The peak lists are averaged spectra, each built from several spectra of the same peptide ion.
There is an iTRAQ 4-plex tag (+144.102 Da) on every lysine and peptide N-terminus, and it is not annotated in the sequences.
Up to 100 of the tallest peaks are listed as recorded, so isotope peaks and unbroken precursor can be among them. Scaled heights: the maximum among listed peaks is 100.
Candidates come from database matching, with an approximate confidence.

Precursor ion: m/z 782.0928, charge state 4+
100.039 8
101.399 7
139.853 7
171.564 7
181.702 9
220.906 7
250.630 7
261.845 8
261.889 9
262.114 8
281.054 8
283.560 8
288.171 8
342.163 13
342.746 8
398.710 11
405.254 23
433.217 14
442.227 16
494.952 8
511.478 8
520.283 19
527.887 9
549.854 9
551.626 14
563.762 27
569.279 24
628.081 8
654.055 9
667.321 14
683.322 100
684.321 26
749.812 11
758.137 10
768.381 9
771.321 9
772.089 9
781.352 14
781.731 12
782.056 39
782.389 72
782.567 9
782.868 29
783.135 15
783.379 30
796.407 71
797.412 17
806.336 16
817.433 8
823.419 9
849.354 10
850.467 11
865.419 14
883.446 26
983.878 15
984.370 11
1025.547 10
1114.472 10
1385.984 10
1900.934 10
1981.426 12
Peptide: NFYNISNENGDNTFNNNNNNM[Oxidation]DNK [90%]
PTMs: oxidation on M21
Elemental formula: C122[13C]6H189N39[15N]2O49S
Calculated mass: 3124.3421 Da
Explained intensity: 36%
Residues whose order the peaks leave open: N1-Y3, N7-T13, F14-N20, N23-K24
Assigned peaks: y(2)+ 405.254, y(3)+ 520.283, y(4)+ 667.321, y(11)++ 749.812, b(3)+ 569.279, b(4)+ 683.322, b(5)+ 796.407, b(6)+ 883.446, b(6)-H2O+ 865.419, int(FN) 262.114, b(4)+ isotope 684.321, b(5)+ isotope 797.412

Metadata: This sample is of Plasmodium falciparum origin. Fragmentation was done with HCD.